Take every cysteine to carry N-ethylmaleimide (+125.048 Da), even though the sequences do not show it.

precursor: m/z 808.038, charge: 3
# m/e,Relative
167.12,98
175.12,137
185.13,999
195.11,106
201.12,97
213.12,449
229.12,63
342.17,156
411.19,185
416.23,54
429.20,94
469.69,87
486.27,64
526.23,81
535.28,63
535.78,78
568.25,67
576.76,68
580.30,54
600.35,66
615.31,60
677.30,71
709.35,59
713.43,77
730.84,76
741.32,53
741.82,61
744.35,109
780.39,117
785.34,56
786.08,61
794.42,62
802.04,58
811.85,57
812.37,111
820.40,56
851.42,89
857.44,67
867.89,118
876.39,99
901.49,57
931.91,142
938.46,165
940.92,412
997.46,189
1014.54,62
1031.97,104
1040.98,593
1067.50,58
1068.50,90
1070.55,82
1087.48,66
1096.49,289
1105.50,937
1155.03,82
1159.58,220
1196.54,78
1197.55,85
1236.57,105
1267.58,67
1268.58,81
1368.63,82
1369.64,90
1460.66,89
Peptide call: [Acetyl]-AVESIEQYSHSEYIEEHTTK
Estimated confidence: likely
Measured neutral mass: 2421.092 Da
Assignments: {"a(2)": 185.13, "b(2)-H2O": 195.11, "internal SI": 201.12, "b(2)": 213.12, "internal VE": 229.12, "b(3)": 342.17, "b(4)-H2O": 411.19, "b(4)": 429.20, "y(4)": 486.27, "y(5)": 615.31, "y(12)++": 730.84, "y(6)": 744.35, "y(13)++": 812.37, "y(7)": 857.44, "y(14)-NH3++": 867.89, "y(14)++": 876.39, "y(15)-H2O++": 931.91, "y(15)++": 940.92, "y(16)++": 997.46, "y(17)-H2O++": 1031.97, "y(17)++": 1040.98, "y(18)-H2O++": 1096.49, "y(18)++": 1105.50, "y(19)++": 1155.03, "y(10)": 1236.57, "y(12)": 1460.66}

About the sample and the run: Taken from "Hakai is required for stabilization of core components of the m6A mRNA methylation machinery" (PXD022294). The sample under study is from Drosophila melanogaster. Experimental condition: strain: S2R+; material: cells; genotype: control knockdown (lacZ dsRNA). Proteins were proteolysed with trypsin. Spectra from Q Exactive Plus, fragmentation method HCD.